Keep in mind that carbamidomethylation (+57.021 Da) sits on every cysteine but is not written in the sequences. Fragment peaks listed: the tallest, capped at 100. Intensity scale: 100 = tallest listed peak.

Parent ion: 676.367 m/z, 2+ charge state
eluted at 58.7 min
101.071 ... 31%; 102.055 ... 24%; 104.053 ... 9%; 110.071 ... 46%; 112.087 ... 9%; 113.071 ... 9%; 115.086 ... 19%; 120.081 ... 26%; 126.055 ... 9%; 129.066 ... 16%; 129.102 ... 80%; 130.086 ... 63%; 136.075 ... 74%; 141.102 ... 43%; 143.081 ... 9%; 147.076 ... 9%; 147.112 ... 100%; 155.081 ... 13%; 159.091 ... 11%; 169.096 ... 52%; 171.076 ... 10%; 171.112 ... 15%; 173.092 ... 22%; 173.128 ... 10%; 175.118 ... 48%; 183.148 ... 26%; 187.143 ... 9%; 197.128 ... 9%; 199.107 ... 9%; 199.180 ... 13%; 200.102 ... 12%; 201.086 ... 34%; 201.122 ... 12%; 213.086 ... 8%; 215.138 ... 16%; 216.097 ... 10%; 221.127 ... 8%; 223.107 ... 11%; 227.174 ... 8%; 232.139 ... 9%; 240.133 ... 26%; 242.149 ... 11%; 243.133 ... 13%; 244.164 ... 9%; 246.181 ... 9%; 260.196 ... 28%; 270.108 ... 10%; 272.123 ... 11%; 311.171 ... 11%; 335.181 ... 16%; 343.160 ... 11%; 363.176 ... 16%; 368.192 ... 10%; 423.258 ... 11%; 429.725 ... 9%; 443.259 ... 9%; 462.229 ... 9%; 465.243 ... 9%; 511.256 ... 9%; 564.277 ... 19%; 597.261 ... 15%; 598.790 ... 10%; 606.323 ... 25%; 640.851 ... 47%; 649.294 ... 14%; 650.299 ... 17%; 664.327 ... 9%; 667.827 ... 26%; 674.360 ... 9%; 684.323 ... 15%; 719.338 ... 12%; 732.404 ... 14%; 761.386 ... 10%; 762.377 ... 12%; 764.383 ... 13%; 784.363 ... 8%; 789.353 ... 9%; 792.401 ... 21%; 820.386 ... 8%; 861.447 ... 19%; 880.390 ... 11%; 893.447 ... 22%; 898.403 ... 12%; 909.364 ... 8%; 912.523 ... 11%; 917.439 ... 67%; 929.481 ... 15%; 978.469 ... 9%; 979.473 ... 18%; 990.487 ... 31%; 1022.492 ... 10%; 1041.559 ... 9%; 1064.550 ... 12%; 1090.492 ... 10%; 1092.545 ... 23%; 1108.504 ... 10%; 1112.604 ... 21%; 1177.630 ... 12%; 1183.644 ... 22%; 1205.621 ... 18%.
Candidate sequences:
1. APAAESRVFYLK, 0.90
Formula: C63H98N16O17; Cleavages seen: 8 of 11; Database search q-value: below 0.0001; Species: Sparus aurata; Measured neutral mass: 1350.719 Da; Residues whose order the peaks leave open: S6-F9
Annotation:
102.06,immonium E
112.09,immonium R-NH3
120.08,immonium F
129.10,y1-H2O
130.09,y1-NH3
136.08,immonium Y
141.10,a2
147.11,y1
169.10,b2
240.13,b3
260.20,y2
272.12,internal AAE
311.17,b4
423.26,y3
465.24,b9++
640.85,y11++
912.52,y7
929.48,b9
1041.56,y8
1064.55,a10
1092.55,b10
1112.60,y9
1177.63,a11
1183.64,y10
1205.62,b11

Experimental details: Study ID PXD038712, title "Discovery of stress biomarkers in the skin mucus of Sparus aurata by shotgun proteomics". The sample analysed here came from Sparus aurata. Sample conditions: material: skin mucus; treatment: hypoxia. Protease: trypsin. Instrument = Q Exactive.